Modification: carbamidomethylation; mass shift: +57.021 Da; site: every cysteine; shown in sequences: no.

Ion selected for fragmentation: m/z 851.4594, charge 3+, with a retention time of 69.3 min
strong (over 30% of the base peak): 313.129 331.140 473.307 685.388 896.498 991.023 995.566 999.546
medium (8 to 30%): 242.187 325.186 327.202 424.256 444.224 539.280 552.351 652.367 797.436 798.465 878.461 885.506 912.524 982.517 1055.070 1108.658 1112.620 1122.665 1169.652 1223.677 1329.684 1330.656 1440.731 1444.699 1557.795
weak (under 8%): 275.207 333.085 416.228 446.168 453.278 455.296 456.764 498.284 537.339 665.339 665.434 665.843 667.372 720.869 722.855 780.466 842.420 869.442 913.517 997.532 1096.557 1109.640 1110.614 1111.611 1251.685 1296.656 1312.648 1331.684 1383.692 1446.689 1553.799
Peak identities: 242.187 internal IK | 275.207 y2 | 313.129 b3-H2O | 325.186 internal PGAV | 327.202 internal PTK | 331.140 b3 | 333.085 internal DCG | 416.228 a4 | 424.256 internal PGAVV | 444.224 b4 | 446.168 internal IDCG | 455.296 y4-H2O | 473.307 y4 | 498.284 b10(2+) | 537.339 internal PGAVVI | 539.280 internal PDPTK | 665.339 y12(2+) | 665.843 y12(2+) M+1 | 667.372 y6-H2O | 685.388 y6 | 720.869 b14(2+) | 722.855 y13(2+) | 780.466 y7-H2O | 797.436 b8 | 798.465 y7 | 869.442 b17-NH3(2+) | 878.461 y16(2+) | 885.506 y8 | 896.498 b9 | 982.517 y9-NH3 | 991.023 y19(2+) | 995.566 b10 | 999.546 y9 | 1055.070 y20(2+) | 1108.658 b11 | 1111.611 y21(2+) | 1112.620 y10 | 1169.652 y11 | 1223.677 b12 | 1312.648 y12-NH3 | 1329.684 y12 | 1383.692 b13 | 1440.731 b14 | 1444.699 y13 | 1553.799 b15 | 1557.795 y14
Likeliest peptide: GSWIKPGAVVIDCGINSIPDPTKK
Confidence in the match: 0.99
Other candidates: none
Modifications: only the fixed ones
Chemical formula: C114H186N30O34S
Monoisotopic mass: 2551.3468 Da
Error: +3.7 ppm
Share of listed intensity explained: 85%
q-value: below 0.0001
Measured neutral mass: 2551.356 Da
Stretches of unproven order: G1-W3, P6-A8, P19-D20, P21-T22

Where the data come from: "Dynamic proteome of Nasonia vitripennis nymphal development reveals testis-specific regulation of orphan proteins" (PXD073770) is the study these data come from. Material from Nasonia vitripennis was analysed. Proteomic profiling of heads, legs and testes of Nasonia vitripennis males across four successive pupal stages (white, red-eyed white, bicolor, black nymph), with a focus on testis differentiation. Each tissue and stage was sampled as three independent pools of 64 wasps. Peptides were generated by digestion with trypsin. Recorded on Q Exactive HF.